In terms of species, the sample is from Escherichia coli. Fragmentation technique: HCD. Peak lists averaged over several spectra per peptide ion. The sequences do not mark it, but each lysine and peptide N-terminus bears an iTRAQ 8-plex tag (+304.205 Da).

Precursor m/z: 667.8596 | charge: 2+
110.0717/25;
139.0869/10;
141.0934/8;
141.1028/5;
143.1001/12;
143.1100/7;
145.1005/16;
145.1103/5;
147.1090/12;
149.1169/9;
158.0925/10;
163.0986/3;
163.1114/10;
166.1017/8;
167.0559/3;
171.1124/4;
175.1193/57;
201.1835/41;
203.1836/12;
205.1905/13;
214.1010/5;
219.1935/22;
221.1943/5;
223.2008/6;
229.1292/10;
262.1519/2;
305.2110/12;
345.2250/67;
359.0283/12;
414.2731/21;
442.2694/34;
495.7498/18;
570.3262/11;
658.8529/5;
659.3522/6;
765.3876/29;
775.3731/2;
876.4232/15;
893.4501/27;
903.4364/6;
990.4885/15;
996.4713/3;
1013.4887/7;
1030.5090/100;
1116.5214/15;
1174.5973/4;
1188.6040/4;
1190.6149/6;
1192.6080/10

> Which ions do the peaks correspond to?
y3 345.2250, y1 175.1193, b1 442.2694, y7 765.3876, y8 893.4501, imm(H) 110.0717, a1 414.2731, b6++ 495.7498, b6 990.4885, y8-NH3 876.4232, intact tag 305.2110, b2 570.3262, y2-NH3 229.1292, y1-NH3 158.0925, p-NH3++ 659.3522, p-H2O++ 658.8529, internal-VA 171.1124

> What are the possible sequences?
  HQGTFDVAR (very high)

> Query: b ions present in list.
b1, b2 and b6.

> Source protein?
Periplasmic oligopeptide-binding protein OppA (oppA, P23843), residues 431 to 439.

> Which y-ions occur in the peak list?
y1, y3, y7 and y8.